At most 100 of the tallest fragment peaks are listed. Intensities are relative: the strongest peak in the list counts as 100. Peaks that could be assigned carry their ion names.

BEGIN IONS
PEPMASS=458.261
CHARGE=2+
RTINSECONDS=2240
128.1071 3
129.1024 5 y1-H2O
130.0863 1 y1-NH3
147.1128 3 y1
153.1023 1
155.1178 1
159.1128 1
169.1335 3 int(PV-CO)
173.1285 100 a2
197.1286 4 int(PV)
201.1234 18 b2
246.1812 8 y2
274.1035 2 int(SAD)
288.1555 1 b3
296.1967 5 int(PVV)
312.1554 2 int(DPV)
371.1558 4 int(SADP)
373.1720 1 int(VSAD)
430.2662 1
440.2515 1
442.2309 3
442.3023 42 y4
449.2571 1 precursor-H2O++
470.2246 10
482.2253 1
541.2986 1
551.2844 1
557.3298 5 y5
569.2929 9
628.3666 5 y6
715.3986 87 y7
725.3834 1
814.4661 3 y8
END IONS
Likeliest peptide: TVSADPVVK
Estimated confidence: high, 99%
Modifications: none; Calculated monoisotopic mass: 914.5073 Da; Bonds covered: 7 of 8; From protein: WASH complex subunit 4 (WASHC4, Q2M389); Taxon: Homo sapiens; Neutral mass: 914.507 Da

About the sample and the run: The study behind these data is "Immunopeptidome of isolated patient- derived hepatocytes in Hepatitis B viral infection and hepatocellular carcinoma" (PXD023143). Sample from Homo sapiens. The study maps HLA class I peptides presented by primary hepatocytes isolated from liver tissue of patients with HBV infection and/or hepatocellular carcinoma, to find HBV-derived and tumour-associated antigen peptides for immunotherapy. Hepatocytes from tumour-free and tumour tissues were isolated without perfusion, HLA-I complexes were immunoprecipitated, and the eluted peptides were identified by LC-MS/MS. Recorded for this sample: extract: HLA-I bound peptides (immunoprecipitation). No digest: the peptides were measured without adding a protease. Spectra were acquired by HCD fragmentation; the instrument was Orbitrap Fusion Lumos.